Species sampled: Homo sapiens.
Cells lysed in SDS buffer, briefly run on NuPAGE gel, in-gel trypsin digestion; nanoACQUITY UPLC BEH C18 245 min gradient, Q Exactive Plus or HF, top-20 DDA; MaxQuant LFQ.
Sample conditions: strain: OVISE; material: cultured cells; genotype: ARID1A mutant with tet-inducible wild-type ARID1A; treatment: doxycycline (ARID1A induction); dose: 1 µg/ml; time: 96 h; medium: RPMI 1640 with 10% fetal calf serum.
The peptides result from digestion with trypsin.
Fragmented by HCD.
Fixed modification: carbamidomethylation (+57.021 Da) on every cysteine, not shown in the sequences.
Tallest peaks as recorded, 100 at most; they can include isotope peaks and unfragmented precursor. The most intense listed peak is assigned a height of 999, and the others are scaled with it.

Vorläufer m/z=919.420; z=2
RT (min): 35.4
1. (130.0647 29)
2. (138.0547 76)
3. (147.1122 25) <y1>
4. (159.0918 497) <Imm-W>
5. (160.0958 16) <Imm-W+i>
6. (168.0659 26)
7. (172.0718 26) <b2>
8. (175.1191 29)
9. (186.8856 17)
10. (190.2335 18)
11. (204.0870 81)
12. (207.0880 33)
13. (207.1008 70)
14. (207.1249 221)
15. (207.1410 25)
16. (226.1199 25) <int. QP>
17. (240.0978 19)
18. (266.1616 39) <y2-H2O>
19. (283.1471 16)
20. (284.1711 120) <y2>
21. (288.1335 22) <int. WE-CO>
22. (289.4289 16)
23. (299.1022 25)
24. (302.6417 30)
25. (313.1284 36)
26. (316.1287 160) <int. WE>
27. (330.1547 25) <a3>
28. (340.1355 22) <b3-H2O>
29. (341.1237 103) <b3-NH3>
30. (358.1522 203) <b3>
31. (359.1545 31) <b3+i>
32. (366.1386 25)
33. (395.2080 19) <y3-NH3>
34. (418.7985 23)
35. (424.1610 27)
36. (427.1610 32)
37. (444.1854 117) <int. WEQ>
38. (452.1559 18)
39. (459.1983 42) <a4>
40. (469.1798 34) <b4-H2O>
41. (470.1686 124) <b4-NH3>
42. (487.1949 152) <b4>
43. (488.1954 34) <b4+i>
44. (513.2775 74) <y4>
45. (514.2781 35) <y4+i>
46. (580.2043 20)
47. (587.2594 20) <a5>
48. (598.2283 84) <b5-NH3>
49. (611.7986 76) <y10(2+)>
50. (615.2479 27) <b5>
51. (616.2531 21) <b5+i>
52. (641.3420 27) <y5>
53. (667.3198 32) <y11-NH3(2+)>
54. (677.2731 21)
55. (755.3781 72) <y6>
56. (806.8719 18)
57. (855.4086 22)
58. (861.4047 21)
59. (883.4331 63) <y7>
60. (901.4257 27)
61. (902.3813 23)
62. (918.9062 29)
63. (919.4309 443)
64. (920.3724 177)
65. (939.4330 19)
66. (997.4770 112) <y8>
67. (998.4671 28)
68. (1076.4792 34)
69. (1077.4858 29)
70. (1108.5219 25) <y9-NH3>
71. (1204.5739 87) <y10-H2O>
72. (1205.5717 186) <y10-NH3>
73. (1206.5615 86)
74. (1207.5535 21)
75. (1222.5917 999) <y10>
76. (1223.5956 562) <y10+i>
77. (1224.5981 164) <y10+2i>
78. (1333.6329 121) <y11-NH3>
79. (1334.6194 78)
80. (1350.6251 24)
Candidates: {"GNWEQPQNQNQTQHK with an M+1 precursor": "90%"}
PTMs: none | Chemical formula: C76H113N27O27 | Calculated monoisotopic mass: 1835.8299 Da | Bonds covered: 11 of 14 | From protein: Ubiquitin-associated protein 2-like (UBAP2L, Q14157) | Species: Homo sapiens | Order not shown by the fragments: G1-N2, P6-Q7, T12-Q13